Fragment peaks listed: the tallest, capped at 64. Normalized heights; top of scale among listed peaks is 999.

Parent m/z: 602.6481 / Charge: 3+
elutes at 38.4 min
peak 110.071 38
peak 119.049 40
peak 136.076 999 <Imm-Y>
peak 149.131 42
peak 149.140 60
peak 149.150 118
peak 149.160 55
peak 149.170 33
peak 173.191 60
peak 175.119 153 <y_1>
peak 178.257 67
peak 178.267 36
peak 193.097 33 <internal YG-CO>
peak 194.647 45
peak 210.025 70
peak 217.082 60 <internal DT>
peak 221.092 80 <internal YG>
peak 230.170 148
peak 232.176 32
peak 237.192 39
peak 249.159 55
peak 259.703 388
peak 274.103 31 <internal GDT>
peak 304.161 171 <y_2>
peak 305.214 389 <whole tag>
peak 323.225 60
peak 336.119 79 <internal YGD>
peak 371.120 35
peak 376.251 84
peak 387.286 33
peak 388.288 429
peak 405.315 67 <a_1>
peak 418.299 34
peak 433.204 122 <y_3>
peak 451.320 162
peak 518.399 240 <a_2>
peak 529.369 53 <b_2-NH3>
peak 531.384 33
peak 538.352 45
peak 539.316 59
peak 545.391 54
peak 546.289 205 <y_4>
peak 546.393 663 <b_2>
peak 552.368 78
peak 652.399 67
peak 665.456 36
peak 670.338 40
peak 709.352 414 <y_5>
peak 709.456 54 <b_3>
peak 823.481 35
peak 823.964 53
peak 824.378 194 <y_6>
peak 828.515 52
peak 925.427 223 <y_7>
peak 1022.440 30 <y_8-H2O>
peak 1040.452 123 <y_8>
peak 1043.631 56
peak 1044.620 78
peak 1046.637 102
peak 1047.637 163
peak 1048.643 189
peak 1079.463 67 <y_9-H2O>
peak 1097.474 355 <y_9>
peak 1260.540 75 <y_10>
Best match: K(tmtpro)LYGDTDYLEER
Match probability: 0.95
Alternatives: nothing close
Modifications: a TMTpro tag on K1 | Molecular formula: C74[13C]7H125N17[15N]2O27 | Mass error: +3.1 ppm | Bonds covered: 10 of 11 | Protein: CTP synthase 1 (Ctps1, P70698)

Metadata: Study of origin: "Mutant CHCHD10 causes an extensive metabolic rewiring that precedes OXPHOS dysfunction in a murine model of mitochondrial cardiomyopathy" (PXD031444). Sampled organism(s): Mus musculus. Cleavage enzyme: trypsin. Spectra were recorded on Orbitrap Fusion Lumos using HCD fragmentation.